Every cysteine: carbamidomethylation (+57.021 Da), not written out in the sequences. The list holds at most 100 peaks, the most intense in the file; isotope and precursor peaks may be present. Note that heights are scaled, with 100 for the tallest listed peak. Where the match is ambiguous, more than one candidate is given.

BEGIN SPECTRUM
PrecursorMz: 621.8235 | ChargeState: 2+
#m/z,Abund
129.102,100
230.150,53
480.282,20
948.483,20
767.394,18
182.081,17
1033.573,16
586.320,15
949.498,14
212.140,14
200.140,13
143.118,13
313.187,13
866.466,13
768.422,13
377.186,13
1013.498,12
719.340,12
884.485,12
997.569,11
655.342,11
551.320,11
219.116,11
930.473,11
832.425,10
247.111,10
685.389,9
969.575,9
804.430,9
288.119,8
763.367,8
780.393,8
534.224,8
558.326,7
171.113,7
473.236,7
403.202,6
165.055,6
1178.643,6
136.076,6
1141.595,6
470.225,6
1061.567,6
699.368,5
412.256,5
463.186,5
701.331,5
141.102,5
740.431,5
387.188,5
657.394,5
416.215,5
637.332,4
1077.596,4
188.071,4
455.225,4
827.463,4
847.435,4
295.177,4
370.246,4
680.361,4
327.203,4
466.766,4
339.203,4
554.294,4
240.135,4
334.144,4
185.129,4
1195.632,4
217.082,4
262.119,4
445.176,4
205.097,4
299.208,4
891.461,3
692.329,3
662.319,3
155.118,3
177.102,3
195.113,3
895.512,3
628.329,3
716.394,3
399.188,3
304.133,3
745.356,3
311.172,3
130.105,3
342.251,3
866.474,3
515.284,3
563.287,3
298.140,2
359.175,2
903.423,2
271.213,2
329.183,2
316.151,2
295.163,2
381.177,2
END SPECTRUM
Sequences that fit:
1. TKM[Oxidation]VSEAKGIY (confidence 99%)
Modifications: oxidation on M3
Elemental formula: C54H91N13O18S
Calculated monoisotopic mass: 1241.6326 Da
Precursor error: -0.1 ppm
Matched intensity: 47%
Bonds covered: 10 of 10
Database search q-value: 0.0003
Species: Caenorhabditis elegans
Measured neutral mass: 1241.632 Da
Stretches of unproven order: none
Annotation: 182.081 (y1+), 295.163 (y2+), 480.282 (y4+), 551.320 (y5+), 680.361 (y6+), 767.394 (y7+), 866.466 (y8+), 1013.498 (y9+), 1141.595 (y10+), 230.150 (b2+), 377.186 (b3+), 563.287 (b5+), 692.329 (b6+), 763.367 (b7+), 891.461 (b8+), 948.483 (b9+), 1061.567 (b10+), 949.498 (y9-CH4SO+), 1077.596 (y10-CH4SO+), 212.140 (b2-H2O+), 313.187 (b3-CH4SO+), 359.175 (b3-H2O+), 412.256 (b4-CH4SO+), 628.329 (b6-CH4SO+), 699.368 (b7-CH4SO+), 745.356 (b7-H2O+), 827.463 (b8-CH4SO+), 884.485 (b9-CH4SO+), 930.473 (b9-H2O+), 997.569 (b10-CH4SO+), 1033.573 (a10+), 288.119 (internal SEA), 298.140 (internal VSE-H2O), 299.208 (internal KGI), 311.172 (internal EAK-H2O), 316.151 (internal VSE), 329.183 (internal EAK), 334.144 (internal M[Oxidation]VS), 370.246 (internal AKGI), 387.188 (internal VSEA), 416.215 (internal SEAK), 463.186 (internal M[Oxidation]VSE), 136.076 (imm. Y)

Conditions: Taxon: Caenorhabditis elegans. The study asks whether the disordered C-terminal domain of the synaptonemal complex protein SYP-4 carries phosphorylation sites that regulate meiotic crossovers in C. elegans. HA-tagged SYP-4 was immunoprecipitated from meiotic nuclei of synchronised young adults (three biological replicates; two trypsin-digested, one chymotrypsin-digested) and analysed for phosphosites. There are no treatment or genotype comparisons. Meiotic nuclei isolated from young adults; anti-HA immunoprecipitation of SYP-4::HA, SDS-PAGE, in-gel trypsin or chymotrypsin digestion; nanoLC C18 (HSS T3) coupled to Orbitrap Fusion Lumos, positive mode, data-dependent MS/MS; Mascot search with phospho (STY). Experimental condition: strain: syp-4::ha(ie29); gfp::cosa-1(meIs8); genotype: HA-tagged SYP-4, GFP-tagged COSA-1; material: meiotic nuclei from germline; time: young adult (48 hours after L1); medium: peptone-enriched nematode growth medium with E. coli OP50; treatment: bait: anti-HA antibody (SYP-4::HA); extract: anti-HA immunoprecipitation, in-gel digestion. Proteins were proteolysed with chymotrypsin.